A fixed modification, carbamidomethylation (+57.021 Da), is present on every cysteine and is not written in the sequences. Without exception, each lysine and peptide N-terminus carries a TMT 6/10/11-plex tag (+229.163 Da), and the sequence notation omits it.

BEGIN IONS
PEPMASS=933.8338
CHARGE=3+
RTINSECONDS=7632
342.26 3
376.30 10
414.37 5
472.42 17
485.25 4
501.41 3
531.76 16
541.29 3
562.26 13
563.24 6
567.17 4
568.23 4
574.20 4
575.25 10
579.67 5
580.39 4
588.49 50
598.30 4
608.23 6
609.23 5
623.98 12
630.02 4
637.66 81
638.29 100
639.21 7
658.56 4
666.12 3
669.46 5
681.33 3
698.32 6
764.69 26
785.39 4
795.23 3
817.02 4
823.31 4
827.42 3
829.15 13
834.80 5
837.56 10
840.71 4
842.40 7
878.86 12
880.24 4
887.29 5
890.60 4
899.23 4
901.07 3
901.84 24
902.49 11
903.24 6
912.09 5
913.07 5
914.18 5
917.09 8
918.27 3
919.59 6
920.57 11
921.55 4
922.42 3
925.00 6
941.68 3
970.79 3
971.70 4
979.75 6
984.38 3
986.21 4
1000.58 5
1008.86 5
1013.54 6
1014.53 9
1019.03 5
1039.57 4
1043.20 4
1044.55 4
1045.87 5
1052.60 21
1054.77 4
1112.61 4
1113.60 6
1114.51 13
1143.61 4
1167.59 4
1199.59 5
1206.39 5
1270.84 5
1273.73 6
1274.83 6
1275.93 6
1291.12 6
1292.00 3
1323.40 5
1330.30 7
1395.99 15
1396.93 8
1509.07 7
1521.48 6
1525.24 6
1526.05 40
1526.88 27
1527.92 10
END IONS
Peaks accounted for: 575.25 (y6), 785.39 (y8), 842.40 (y9), 1143.61 (y12), 1526.05 (y16), 414.37 (b2), 531.76 (b8^2), 588.49 (b9^2), 638.29 (b10^2), 764.69 (b13^2), 829.15 (b14^2), 878.86 (b15^2), 1526.88 (y16 13C)
Proposed peptides:
1. LAGHPENNLVPGVEVTTGPLGQGISN (99%)
Mods: only the fixed ones
Formula: C119[13C]4H200N33[15N]O40
Error: +1.1 ppm
Bond coverage: 10 of 25
Protein match: transketolase (PAPYR_458, A0ABQ8UYJ8)
Position in protein: 271-296
Protein's organism: Paratrimastix pyriformis
Stretches of unproven order: L1-A2, G3-N8, P11-V13, P19-L20, G21-N26

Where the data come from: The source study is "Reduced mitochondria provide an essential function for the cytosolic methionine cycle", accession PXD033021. Taxon: Paratrimastix pyriformis. The sample: material: cells; tmt channels: differential centrifugation subcellular fractions (LOPIT). Enzyme used for proteolysis: trypsin. Instrument and fragmentation method: Orbitrap Fusion, CID. Fragments were measured at unit resolution, so match them within 0.5 m/z.